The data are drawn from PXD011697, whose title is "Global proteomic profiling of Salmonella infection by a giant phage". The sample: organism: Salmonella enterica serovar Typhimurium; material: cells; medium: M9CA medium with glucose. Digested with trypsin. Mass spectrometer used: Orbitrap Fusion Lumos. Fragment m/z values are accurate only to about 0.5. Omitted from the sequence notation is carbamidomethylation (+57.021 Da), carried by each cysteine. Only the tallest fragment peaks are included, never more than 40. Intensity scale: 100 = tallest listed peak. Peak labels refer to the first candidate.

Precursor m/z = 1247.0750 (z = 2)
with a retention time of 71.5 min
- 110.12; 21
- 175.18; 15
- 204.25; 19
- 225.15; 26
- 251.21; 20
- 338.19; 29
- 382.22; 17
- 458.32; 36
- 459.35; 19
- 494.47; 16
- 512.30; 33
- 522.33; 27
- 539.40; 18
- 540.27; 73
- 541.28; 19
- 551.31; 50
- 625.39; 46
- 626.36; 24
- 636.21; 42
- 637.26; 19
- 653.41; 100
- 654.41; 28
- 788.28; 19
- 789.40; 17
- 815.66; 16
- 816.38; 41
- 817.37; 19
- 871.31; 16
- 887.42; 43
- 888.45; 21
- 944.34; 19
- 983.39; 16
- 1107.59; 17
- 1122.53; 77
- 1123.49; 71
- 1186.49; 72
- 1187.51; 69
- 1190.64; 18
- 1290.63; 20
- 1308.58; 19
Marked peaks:
ion	m/z
imm H	110.12
y2	204.25
a4	512.30
b4-H2O	522.33
b4	540.27
b4 iso1	541.28
y5	551.31
a5	625.39
b5	653.41
b5 iso1	654.41
b6	816.38
b6 iso1	817.37
b7	887.42
b7 iso1	888.45
b8	944.34
b9	1107.59
y10	1186.49
b10-H2O	1190.64
Potential peptides: {"WESHIYAGYTVPPYYDSM[+15.9949]IGK": "probable"}
Formula: C117H161N25O34S; Share of listed intensity explained: 52%; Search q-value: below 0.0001